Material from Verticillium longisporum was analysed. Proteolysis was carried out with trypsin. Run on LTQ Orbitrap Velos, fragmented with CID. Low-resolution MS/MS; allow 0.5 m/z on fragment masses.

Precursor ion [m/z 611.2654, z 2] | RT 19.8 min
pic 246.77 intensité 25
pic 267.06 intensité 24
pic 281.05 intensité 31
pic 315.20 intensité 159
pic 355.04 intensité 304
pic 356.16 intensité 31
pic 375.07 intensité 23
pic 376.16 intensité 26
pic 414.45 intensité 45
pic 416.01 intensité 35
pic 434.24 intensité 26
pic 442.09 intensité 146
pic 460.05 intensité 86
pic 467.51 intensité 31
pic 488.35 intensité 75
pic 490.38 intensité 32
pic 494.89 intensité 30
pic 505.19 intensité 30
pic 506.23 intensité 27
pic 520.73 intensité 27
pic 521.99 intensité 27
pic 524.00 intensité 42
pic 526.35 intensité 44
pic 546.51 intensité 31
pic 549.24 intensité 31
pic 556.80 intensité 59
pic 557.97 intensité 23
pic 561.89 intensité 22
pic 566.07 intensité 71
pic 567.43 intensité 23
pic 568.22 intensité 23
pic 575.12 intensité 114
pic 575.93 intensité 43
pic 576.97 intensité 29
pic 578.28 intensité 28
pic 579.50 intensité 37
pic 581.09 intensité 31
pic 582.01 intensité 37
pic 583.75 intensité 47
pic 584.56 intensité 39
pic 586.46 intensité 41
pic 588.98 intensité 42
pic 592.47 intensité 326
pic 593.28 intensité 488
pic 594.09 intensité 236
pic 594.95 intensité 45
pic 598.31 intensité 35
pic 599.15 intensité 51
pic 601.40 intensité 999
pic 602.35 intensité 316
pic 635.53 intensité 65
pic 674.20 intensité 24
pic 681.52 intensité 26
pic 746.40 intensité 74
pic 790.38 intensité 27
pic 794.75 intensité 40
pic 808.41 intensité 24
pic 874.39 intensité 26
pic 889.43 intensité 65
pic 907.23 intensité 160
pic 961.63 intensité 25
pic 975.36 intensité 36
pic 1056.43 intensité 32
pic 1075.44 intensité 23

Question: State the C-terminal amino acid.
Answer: Lysine, symbol K.

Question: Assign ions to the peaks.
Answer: 907.23 = b8; 315.20 = y3; 746.40 = y7; 889.43 = b8-H2O; 414.45 = y4; 586.46 = y6; 790.38 = b7-H2O; 874.39 = y8; 808.41 = b7; 1075.44 = b10

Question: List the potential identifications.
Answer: DMTQC(cam)GDVPAK
P(correct): 99%